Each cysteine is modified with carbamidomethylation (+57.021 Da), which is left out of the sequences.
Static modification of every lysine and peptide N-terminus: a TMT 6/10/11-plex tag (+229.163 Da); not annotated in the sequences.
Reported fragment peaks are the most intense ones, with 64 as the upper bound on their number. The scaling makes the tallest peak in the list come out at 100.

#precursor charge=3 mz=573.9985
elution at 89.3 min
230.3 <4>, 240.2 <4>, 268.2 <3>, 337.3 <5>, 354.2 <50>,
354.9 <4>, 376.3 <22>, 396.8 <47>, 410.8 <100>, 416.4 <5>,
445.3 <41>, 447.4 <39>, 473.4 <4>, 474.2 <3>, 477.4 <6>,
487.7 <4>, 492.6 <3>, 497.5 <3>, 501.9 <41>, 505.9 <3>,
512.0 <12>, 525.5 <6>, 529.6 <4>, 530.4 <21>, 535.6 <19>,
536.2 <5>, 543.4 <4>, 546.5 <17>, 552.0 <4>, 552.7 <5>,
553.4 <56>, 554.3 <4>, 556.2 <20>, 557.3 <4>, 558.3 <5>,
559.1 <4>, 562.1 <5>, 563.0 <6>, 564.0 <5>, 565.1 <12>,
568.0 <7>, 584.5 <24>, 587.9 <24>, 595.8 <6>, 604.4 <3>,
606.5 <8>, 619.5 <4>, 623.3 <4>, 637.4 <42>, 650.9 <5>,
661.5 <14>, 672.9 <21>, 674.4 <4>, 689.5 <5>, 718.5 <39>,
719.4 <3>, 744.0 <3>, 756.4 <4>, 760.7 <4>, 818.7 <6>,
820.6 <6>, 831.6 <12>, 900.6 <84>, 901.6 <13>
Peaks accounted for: y1 +K = 376.3; y2 +A = 447.4; y3 +V = 546.5; y4 +D = 661.5; y5 +G = 718.5; y6 +I = 831.6; y7 +S(-h2o) = 900.6; y10^2 +PGL = 584.5; b3 +GEH = 553.4; b5^2 +PG = 354.2; b6 +L = 820.6; b6^2 = 410.8; b7^2 +S(-h2o) = 445.3; b8^2 +I = 501.9; b9^2 +G = 530.4; b10^2 +D = 587.9; b11^2 +V = 637.4; b12^2 +A = 672.9; b3 iso1 = 554.3; y5 iso1 = 719.4; y7 iso1 = 901.6
Possible identities:
- GEHPGLS(-h2o)IGDVAK (prob. 90%)
Chemical formula: C71[13C]8H128N18[15N]2O22 | Calculated mass: 1718.9721 Da | Precursor mass error: +0.9 ppm | Explained intensity: 71% | Backbone bonds with an ion: 9 of 12 | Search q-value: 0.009

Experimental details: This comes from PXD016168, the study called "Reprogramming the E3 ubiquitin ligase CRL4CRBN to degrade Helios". In terms of species, the sample is from Homo sapiens. Sample details: run type: fraction series; strain: Jurkat; material: cells; health: T-cell acute lymphoblastic leukemia cell line; time: 4 hours; tmt channels: vehicle (DMSO) x3, ALV1 1 µM, ALV2 1 µM; fraction: 19. The protease here was trypsin. The measurements used Orbitrap Fusion Lumos as the mass spectrometer and CID for fragmentation. Fragment m/z values are accurate only to about 0.5.